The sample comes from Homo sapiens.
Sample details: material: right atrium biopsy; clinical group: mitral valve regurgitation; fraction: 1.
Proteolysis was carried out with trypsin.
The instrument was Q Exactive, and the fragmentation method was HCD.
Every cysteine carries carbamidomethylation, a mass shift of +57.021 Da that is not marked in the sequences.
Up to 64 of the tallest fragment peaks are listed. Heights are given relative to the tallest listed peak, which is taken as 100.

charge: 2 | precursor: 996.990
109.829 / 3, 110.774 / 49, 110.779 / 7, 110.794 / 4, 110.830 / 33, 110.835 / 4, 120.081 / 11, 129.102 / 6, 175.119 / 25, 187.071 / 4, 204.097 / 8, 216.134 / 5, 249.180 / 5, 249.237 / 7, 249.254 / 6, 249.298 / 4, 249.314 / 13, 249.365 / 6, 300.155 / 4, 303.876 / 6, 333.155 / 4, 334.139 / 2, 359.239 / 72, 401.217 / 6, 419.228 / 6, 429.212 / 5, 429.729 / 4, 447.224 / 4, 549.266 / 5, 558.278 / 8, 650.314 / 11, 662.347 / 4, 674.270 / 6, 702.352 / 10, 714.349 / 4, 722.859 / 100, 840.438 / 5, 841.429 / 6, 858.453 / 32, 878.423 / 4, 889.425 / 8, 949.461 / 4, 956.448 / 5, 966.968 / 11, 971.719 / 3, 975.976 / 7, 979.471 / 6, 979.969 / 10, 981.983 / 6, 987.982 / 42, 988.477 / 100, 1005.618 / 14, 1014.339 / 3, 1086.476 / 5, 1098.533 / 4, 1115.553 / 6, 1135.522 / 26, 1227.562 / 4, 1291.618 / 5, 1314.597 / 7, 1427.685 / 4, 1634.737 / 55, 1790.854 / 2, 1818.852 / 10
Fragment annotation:
988.477 → precursor-NH3^2+
722.859 → y(13)^2+
359.239 → y(3)
1634.737 → b(15)
987.982 → precursor-H2O^2+
858.453 → y(7)
1135.522 → b(11)
175.119 → y(1)
120.081 → immonium F
1818.852 → b(17)
702.352 → y(6)
558.278 → y(10)^2+
889.425 → y(16)^2+
1314.597 → y(12)-NH3
841.429 → y(7)-NH3
1115.553 → y(10)
216.134 → b(2)
549.266 → b(5)
1291.618 → b(12)
956.448 → y(8)-NH3
840.438 → y(7)-H2O
878.423 → b(8)
1427.685 → y(13)-NH3
714.349 → y(13)-NH3^2+
447.224 → internal FADL
187.071 → internal AD
300.155 → internal ADL
1227.562 → y(11)-NH3
662.347 → b(6)
949.461 → b(9)
1098.533 → y(10)-NH3
334.139 → internal FAD
1790.854 → a(17)
Proposed sequence: SKFADLSEAAN(+0.98)RNNDALR - 0.99
Chemical formula: C82H133N27O31; Intensity explained: 69%; Protein match: Vimentin (VIM, P08670); Position in protein: 293-310; Species: Homo sapiens